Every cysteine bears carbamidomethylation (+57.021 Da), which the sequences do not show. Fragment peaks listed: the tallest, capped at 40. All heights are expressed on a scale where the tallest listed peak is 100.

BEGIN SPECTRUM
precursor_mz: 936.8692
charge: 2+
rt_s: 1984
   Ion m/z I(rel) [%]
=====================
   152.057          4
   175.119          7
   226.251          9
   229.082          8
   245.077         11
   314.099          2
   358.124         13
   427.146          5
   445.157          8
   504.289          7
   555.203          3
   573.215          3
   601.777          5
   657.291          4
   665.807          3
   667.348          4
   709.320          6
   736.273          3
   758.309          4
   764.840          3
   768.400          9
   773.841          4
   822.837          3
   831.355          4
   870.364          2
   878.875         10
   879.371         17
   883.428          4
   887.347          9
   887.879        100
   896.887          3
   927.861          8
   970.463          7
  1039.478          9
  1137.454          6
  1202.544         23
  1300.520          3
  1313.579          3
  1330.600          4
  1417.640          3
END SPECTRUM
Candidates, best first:
#1 [+42.0106]-ADESQYS[+79.9663]SDTYSNKR, probable, 95%
Mods: acetylation on the N-terminus and phosphorylation on S7 | Chemical formula: C73H110N21O35P | Bonds covered: 11 of 14 | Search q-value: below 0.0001 | Measured neutral mass: 1871.724 Da | Residues the ladder does not order: A1-D2, S12-K14
Fragment matches: 175.119 [y1], 229.082 [b2], 245.077 [DE internal], 358.124 [b3], 427.146 [b4-H2O], 445.157 [b4], 504.289 [y4], 555.203 [b5-H2O], 573.215 [b5], 601.777 [y10-H3PO4^2], 665.807 [y11-H3PO4^2], 667.348 [y5], 709.320 [y12-H3PO4^2], 736.273 [b6], 758.309 [y12^2], 768.400 [y6], 773.841 [y13-H3PO4^2], 822.837 [y13^2], 831.355 [y14-H3PO4^2], 883.428 [y7], 887.879 [parent-H3PO4^2], 927.861 [parent-H2O^2], 970.463 [y8], 1039.478 [y9-H3PO4], 1137.454 [y9], 1202.544 [y10-H3PO4], 1300.520 [y10], 1330.600 [y11-H3PO4], 1417.640 [y12-H3PO4]

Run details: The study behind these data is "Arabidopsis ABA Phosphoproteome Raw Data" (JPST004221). Biological source: Arabidopsis thaliana. Protease used: trypsin. Acquisition details: instrument Q Exactive, fragmentation HCD.